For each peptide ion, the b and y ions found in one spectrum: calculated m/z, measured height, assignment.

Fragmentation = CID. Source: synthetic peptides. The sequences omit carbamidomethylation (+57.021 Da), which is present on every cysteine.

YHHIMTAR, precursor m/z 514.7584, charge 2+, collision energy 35
175.1190	5	y1
246.1561	5	y2
276.1399	3	b4^2+
301.1295	638	b2
347.2037	19	y3
364.6972	113	y6^2+
433.2267	139	y7^2+
438.1884	113	b3
478.2442	123	y4
551.2725	38	b4
591.3283	183	y5
682.3130	21	b5
728.3872	999	y6
783.3607	7	b6
854.3978	7	b7
865.4461	2	y7

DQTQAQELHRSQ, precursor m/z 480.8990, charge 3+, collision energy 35
147.0764	20	y1
195.6084	1	y3^2+
234.1084	8	y2
244.0928	189	b2
264.1379	35	y4^2+
320.6799	61	y5^2+
345.1405	40	b3
385.2012	45	y6^2+
390.2096	28	y3
449.2305	113	y7^2+
473.1991	37	b4
484.7491	67	y8^2+
526.2438	34	b9^2+
527.2685	87	y4
544.2361	21	b5
548.7783	368	y9^2+
599.3022	999	y10^2+
604.2944	10	b10^2+
640.3525	31	y5
647.8104	75	b11^2+
663.3315	32	y11^2+
672.2947	9	b6
769.3951	21	y6
801.3373	9	b7
897.4537	3	y7
914.4214	3	b8
968.4908	1	y8
1051.4803	1	b9

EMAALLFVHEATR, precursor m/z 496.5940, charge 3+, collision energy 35
175.1190	1	y1
261.0904	11	b2
276.1666	3	y2
307.1562	31	y5^2+
332.1275	3	b3
347.2037	4	y3
403.1646	3	b4
430.2247	637	y7^2+
476.2463	8	y4
486.7667	999	y8^2+
506.7679	1	b9^2+
516.2487	3	b5
543.3087	863	y9^2+
571.2892	1	b10^2+
578.8273	145	y10^2+
606.8077	1	b11^2+
613.3052	11	y5
614.3458	184	y11^2+
629.3327	5	b6
657.3315	1	b12^2+
679.8661	3	y12^2+
712.3737	1	y6
776.4011	1	b7
859.4421	1	y7
875.4695	1	b8
1012.5284	1	b9
1212.6082	1	b11

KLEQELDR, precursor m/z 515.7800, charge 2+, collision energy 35
175.1190	220	y1
242.1863	76	b2
250.1474	1	b4^2+
266.6399	2	y4^2+
290.1459	59	y2
314.6687	1	b5^2+
330.6692	3	y5^2+
371.2107	110	b6^2+
371.2289	110	b3
395.1905	5	y6^2+
403.2299	185	y3
428.7242	8	b7^2+
451.7325	28	y7^2+
499.2875	20	b4
532.2725	165	y4
628.3301	52	b5
660.3311	413	y5
741.4141	39	b6
789.3737	999	y6
856.4411	360	b7
902.4578	950	y7

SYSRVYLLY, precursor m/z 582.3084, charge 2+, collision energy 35
182.0812	230	y1
251.1026	35	b2
295.1652	159	y2
297.1557	1	b5^2+
338.1347	3	b3
378.6874	2	b6^2+
408.2493	45	y3
413.7447	2	y6^2+
435.2294	83	b7^2+
457.2607	1	y7^2+
491.7715	629	b8^2+
494.2358	24	b4
538.7924	1	y8^2+
571.3126	25	y4
593.3042	48	b5
670.3810	9	y5
756.3675	133	b6
826.4822	6	y6
869.4516	368	b7
913.5142	59	y7
982.5356	999	b8

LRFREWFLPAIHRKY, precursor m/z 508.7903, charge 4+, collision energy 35
156.0973	3	y3^3+
182.0812	59	y1
209.1341	1	b3^2+
239.4783	12	y5^3+
263.1573	11	y6^3+
270.1924	19	b2
287.1846	37	b4^2+
295.5082	9	y7^3+
296.8328	5	b6^3+
302.1717	233	y4^2+
310.1761	33	y2
333.2029	30	y8^3+
345.8556	6	b7^3+
351.7059	115	b5^2+
358.7137	107	y5^2+
382.2257	9	y9^3+
383.5503	8	b8^3+
394.2323	97	y6^2+
415.9012	79	b9^3+
439.5803	30	b10^3+
442.7587	245	y7^2+
444.2521	57	y10^3+
444.7456	50	b6^2+
466.2773	166	y3
477.2750	13	b11^3+
487.2664	25	y11^3+
499.3007	49	y8^2+
518.2798	138	b7^2+
539.3000	11	y12^3+
572.8349	26	y9^2+
573.3620	49	b4
574.8218	523	b8^2+
574.9949	523	b13^3+
588.3229	91	y13^3+
603.3362	584	y4
617.6933	352	b14^3+
640.3566	82	y14^3+
658.8668	999	b10^2+
665.8746	78	y10^2+
702.4045	74	b5
715.4088	490	b11^2+
716.4202	227	y5
730.3959	17	y11^2+
783.9382	25	b12^2+
787.4573	145	y6
808.4464	1	y12^2+
884.5101	71	y7
888.4839	7	b6
997.5942	3	y8
1035.5522	2	b7
1144.6626	2	y9
1148.6364	3	b8
1429.8103	1	b11

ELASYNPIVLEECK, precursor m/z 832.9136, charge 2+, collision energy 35
243.1339	11	b2
307.1435	41	y2
314.1711	16	b3
401.2031	28	b4
436.1860	81	y3
494.2626	15	y8^2+
551.2841	19	y9^2+
564.2664	50	b5
565.2286	365	y4
632.8157	24	y10^2+
676.3317	62	y11^2+
678.3093	657	b6
678.3127	657	y5
711.8503	218	y12^2+
768.3923	31	y13^2+
775.3621	20	b7
777.3811	274	y6
888.4462	42	b8
890.4652	30	y7
987.5146	999	b9
987.5179	999	y8
1100.5986	101	b10
1101.5609	621	y9
1229.6412	48	b11
1264.6241	159	y10
1351.6562	190	y11
1358.6838	28	b12
1422.6934	68	y12
1518.7145	24	b13
1535.7775	1	y13